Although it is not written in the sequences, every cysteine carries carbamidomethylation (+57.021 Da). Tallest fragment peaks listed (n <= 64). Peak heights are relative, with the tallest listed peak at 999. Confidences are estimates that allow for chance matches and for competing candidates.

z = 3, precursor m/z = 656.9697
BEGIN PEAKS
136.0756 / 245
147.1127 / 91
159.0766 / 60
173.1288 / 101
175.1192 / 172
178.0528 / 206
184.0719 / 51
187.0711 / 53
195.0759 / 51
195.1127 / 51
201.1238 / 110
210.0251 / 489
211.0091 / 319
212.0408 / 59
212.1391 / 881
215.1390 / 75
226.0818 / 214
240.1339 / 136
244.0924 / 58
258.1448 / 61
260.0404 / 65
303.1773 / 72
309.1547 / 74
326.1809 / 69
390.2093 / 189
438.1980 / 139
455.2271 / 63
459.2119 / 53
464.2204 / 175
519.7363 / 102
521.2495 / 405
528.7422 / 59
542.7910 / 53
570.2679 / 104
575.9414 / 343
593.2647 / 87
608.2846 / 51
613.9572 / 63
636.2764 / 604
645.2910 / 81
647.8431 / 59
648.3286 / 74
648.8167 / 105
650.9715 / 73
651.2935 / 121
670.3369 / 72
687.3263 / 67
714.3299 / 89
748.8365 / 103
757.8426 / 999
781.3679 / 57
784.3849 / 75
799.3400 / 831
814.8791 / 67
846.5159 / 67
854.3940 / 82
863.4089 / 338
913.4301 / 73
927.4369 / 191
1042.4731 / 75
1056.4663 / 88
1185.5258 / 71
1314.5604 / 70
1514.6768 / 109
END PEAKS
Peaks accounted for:
* 175.1192 = y1 +R
* 303.1773 = y3 +GA
* 390.2093 = y4 +S
* 521.2495 = y5 +M
* 636.2764 = y6 +D
* 799.3400 = y7 +Y
* 927.4369 = y8 +K
* 464.2204 = y8^2
* 1056.4663 = y9 +E
* 528.7422 = y9^2
* 1185.5258 = y10 +E
* 593.2647 = y10^2
* 1314.5604 = y11 +E
* 714.3299 = y12^2 +L
* 1514.6768 = y13 +S
* 757.8426 = y13^2
* 913.4301 = b8
* 1042.4731 = b9 +E
* 519.7363 = y9-H2O^2
* 748.8365 = y13-H2O^2
* 184.0719 = b2-H2O
* 650.9715 = parent-H2O^3
* 651.2935 = parent-NH3^3
* 173.1288 = int SL-CO
* 201.1238 = int SL
* 240.1339 = int EK-H2O
* 258.1448 = int EK
* 136.0756 = immonium Y
Top candidate: SNPRSLEEEKYDMSGAR
Certainty: probable
PTMs: none
Molecular formula: C80H129N25O31S
Calculated mass: 1967.9007 Da
Precursor mass error: -6.8 ppm
Matched intensity: 53%
Bond coverage: 12 of 16
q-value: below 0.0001
Source protein: Caspase-14 (CASP14, P31944)
Measured neutral mass: 1967.887 Da

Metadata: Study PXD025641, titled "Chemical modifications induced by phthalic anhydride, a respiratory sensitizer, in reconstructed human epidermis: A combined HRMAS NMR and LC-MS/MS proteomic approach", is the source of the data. Sample species: Homo sapiens. The sample: material: reconstructed human epidermis. The peptides result from digestion with trypsin. Spectra from Q Exactive HF.